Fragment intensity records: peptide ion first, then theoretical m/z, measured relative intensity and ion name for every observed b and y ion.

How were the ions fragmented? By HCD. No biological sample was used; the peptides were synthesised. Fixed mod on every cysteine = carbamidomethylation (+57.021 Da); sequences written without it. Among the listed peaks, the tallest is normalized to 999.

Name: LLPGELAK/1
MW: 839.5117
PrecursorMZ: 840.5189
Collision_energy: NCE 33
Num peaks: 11
147.113 20 y1
218.150 30 y2
227.175 30 b2
331.234 90 y3
460.277 20 y4
510.292 60 b5
517.298 30 y5
614.351 999 y6
623.376 40 b6
694.413 30 b7
727.435 50 y7

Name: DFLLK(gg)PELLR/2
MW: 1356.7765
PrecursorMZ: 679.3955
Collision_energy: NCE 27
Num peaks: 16
175.119 30 y1
263.103 300 b2
288.203 20 y2
376.187 450 b3
401.287 20 y3
435.264 90 y6^2
489.271 120 b4
491.806 210 y7^2
530.330 10 y4
548.348 260 y8^2
621.882 30 y9^2
627.382 999 y5
731.409 180 b5
869.520 430 y6
982.604 260 y7
1095.688 60 y8

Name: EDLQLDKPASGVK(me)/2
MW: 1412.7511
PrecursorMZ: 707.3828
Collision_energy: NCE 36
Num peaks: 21
161.128 110 y1
245.077 430 b2
260.197 30 y2
317.218 80 y3
350.721 30 y7^2
358.161 150 b3
404.250 130 y4
464.777 40 y9^2
475.287 60 y5
486.219 90 b4
528.806 70 y10^2
572.340 999 y6
585.348 130 y11^2
599.304 20 b5
642.862 40 y12^2
700.435 470 y7
714.330 10 b6
815.462 490 y8
928.546 460 y9
1056.605 90 y10
1169.689 20 y11

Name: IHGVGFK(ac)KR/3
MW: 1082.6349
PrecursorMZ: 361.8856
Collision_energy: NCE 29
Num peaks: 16
175.119 485 y1
237.163 200 y3^2
251.150 400 b2
303.214 599 y2
308.172 86 b3
310.698 200 y4^2
339.208 685 y5^2
388.742 171 y6^2
417.253 770 y7^2
464.262 57 b5
473.319 628 y3
485.783 856 y8^2
620.388 143 y4
677.409 999 y5
776.478 171 y6
833.499 428 y7

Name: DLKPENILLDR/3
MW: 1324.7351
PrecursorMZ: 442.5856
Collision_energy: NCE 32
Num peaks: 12
175.119 599 y1
229.118 140 b2
290.146 180 y2
357.213 50 b3
403.230 999 y3
516.314 829 y4
549.319 80 y9^2
583.309 130 b5
629.398 60 y5
697.352 350 b6
810.436 160 b7
969.536 60 y8

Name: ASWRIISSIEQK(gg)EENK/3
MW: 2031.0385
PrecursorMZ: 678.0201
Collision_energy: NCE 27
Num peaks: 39
131.081 40 y2^2
147.113 200 y1
159.076 70 b2
261.156 300 y2
307.674 20 b5^2
364.216 70 b6^2
381.193 60 y5^2
390.198 140 y3
407.732 30 b7^2
445.222 120 y6^2
451.248 100 b8^2
507.790 60 b9^2
509.744 150 y7^2
519.241 440 y4
566.286 120 y8^2
572.311 140 b10^2
609.802 70 y9^2
614.341 200 b5
636.341 30 b11^2
653.318 110 y10^2
727.425 420 b6
757.410 120 b12^2
761.379 569 y5
814.457 260 b7
821.931 60 b13^2
844.452 30 y13^2
886.452 170 b14^2
889.437 549 y6
901.489 999 b8
937.492 110 y14^2
943.474 170 b15^2
981.008 90 y15^2
1014.573 739 b9
1018.480 789 y7
1131.564 80 y8
1143.616 450 b10
1218.596 40 y9
1271.674 170 b11
1305.628 80 y10

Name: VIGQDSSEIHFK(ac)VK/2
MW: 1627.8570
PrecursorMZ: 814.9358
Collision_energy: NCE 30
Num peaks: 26
147.113 220 y1
213.160 539 b2
246.181 190 y2
270.181 120 b3
398.240 70 b4
416.287 290 y3
513.267 100 b5
558.806 80 y9^2
563.355 340 y4
680.349 100 y11^2
692.349 30 b12^2
700.414 549 y5
708.859 999 y12^2
765.402 320 y13^2
813.498 220 y6
816.373 80 b8
942.541 140 y7
1029.573 240 y8
1066.516 30 b10
1116.605 390 y9
1213.585 80 b11
1231.632 529 y10
1359.690 20 y11
1383.690 40 b12
1416.712 659 y12
1482.759 30 b13

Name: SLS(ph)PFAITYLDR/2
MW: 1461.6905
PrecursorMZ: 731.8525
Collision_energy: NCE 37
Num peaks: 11
175.119 340 y1
201.123 130 b2
290.146 50 y2
368.122 60 b3
403.230 50 y3
566.293 130 y4
667.341 509 y5
780.425 440 y6
851.462 999 y7
998.531 350 y8
1095.583 350 y9

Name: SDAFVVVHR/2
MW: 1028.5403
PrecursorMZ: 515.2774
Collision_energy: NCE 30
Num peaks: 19
175.119 130 y1
203.066 370 b2
255.661 10 y4^2
274.103 659 b3
305.195 80 y5^2
312.178 160 y2
378.729 150 y6^2
411.246 370 y3
414.248 190 y7^2
421.172 260 b4
471.761 50 y8^2
510.315 999 y4
520.240 150 b5
609.383 869 y5
619.309 50 b6
756.452 400 y6
827.489 180 y7
855.436 10 b8
942.516 20 y8

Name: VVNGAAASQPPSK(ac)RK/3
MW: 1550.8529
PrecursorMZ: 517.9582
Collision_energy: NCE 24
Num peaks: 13
199.144 180 b2
313.187 30 b3
377.732 20 y6^2
485.277 40 y8^2
512.283 60 b6
520.796 60 y9^2
556.315 160 y10^2
591.833 60 y11^2
620.344 190 y12^2
625.330 10 b13^2
677.365 999 y13^2
726.900 80 y14^2
754.457 80 y6